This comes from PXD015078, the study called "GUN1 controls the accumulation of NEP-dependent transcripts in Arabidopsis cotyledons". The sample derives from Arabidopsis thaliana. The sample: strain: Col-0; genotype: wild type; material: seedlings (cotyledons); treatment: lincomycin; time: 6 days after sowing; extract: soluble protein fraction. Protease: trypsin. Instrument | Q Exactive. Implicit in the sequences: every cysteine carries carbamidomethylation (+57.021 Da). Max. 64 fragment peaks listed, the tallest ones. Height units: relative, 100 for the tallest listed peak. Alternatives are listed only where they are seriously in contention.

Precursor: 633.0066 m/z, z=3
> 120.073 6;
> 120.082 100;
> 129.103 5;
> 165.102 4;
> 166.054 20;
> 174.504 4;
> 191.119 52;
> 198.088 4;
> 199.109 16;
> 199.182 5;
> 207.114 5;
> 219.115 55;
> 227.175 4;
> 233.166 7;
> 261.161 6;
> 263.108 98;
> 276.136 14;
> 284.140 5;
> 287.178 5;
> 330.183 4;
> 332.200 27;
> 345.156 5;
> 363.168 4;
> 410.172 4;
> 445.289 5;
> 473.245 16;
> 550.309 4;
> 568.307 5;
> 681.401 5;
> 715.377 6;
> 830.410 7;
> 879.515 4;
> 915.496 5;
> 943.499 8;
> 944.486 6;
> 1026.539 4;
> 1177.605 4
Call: AFLLFQSFLDNKPLPM[Oxidation]
Certainty: firm
Modified residues: oxidation on M16 | Formula: C91H137N19O23S | Monoisotopic mass: 1895.9855 Da | Mass error: +6.5 ppm | Matched intensity: 85% | Bond coverage: 10 of 15 | Protein match: Serine carboxypeptidase-like 26 (SCPL26, Q9ZQQ0) | Order taken from the database: A1-F2, F5-Q6, S7-F8, N11-K12, P13-L14
Peak assignments:
  120.082 F immonium
  263.108 y2
  219.115 b2
  191.119 a2
  332.200 b3
  166.054 y1
  199.109 y2-CH4SO
  473.245 y4
  276.136 int FQ
  943.499 y8
  830.410 y7
  233.166 int FL-CO
  715.377 y6
  261.161 int FL
  199.182 int LL-CO
  445.289 b4
  345.156 int FQS-H2O
  227.175 int LL
  1177.605 y10
  363.168 int FQS